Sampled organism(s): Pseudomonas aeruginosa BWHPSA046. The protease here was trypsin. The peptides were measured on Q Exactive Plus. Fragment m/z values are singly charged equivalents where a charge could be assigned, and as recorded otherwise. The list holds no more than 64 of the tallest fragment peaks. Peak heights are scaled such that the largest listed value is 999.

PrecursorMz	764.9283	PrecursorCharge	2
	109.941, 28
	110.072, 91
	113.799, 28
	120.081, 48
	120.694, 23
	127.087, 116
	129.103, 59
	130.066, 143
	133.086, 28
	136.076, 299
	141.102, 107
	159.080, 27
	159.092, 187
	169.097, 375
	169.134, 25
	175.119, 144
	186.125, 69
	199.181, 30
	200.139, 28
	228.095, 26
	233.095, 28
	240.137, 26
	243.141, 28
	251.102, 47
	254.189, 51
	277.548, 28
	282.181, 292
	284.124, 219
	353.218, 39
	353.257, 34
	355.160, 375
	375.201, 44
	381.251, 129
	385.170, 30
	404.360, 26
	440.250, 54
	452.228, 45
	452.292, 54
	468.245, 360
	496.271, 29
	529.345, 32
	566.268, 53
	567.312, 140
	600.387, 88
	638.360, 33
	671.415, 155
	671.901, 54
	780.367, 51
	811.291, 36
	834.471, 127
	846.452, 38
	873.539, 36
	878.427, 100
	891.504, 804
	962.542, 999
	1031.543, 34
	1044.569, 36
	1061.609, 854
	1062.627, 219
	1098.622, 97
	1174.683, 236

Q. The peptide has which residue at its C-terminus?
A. Arginine, written R.

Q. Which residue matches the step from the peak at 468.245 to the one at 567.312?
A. Here the gap is 99.067, a match for valine (V) with its residue mass of 99.068.

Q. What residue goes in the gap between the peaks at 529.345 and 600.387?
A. They sit 71.042 apart, and that matches alanine (A) (residue mass 71.037).

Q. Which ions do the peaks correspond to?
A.
ion	m/z
y1+ +R	175.119
y4+ +QLL	529.345
y5+ +A	600.387
y6+ +A	671.415
y8+ +GY	891.504
y9+ +A	962.542
y10+ +V	1061.609
y11+ +I	1174.683
y13++ +PA	671.901
b3+ +ADP	284.124
b4+ +A	355.160
b5+ +I	468.245
b6+ +V	567.312
a5+	440.250
PA-CO internal	141.102
PA internal	169.097
PAI internal	282.181
PAIV internal	381.251
imm(Y)	136.076

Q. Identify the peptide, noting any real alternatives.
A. ADPAIVAGYAAQLLR
Posterior probability: 99%
Alternatives: none in contention

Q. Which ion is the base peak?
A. m/z: 962.542 | Ion: y9+ | Description: the last 9 residues (AGYAAQLLR), charge 1+

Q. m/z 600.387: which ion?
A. At m/z 600.387 the ion is y5+, which denotes the last 5 residues (AQLLR), charge 1+.